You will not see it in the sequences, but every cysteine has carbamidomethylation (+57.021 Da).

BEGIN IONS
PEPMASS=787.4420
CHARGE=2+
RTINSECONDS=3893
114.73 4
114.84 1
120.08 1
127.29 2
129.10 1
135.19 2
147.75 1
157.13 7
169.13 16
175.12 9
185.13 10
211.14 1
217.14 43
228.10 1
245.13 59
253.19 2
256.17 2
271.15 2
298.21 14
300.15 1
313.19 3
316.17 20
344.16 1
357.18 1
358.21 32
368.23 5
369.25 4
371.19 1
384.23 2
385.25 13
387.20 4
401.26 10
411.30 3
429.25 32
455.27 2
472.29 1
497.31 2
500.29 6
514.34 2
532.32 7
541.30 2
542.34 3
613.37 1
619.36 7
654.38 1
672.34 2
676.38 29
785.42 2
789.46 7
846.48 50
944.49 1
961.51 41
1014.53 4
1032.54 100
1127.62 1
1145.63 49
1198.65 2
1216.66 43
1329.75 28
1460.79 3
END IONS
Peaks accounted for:
120.08,imm(F)
157.13,internal-LA-CO
175.12,y1
185.13,internal-LA
211.14,internal-PI
217.14,a2
245.13,b2
256.17,internal-AIA
298.21,internal-LAI
300.15,internal-IAD
316.17,internal-MLA
357.18,internal-IADG
358.21,b3
368.23,y3-NH3
369.25,internal-LAIA
371.19,internal-AIAD
385.25,y3
401.26,a4
429.25,b4
514.34,a5
532.32,y4
542.34,b5
613.37,b6
619.36,y5
676.38,y6
785.42,b8
789.46,y7
846.48,y8
944.49,y9-NH3
961.51,y9
1014.53,y10-H2O
1032.54,y10
1127.62,y11-H2O
1145.63,y11
1198.65,y12-H2O
1216.66,y12
1329.75,y13
1460.79,y14
Assignment: IMLAIADGLGSFPIR 0.99
PTMs: none | Calculated monoisotopic mass: 1572.8698 Da | Error: -0.2 ppm | Backbone bonds with an ion: 13 of 14 | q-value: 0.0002 | Observed mass: 1572.869 Da

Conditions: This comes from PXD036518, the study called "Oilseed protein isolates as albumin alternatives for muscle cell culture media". Proteins were digested with trypsin. The instrument was Orbitrap Exploris 480, and the fragmentation method was HCD.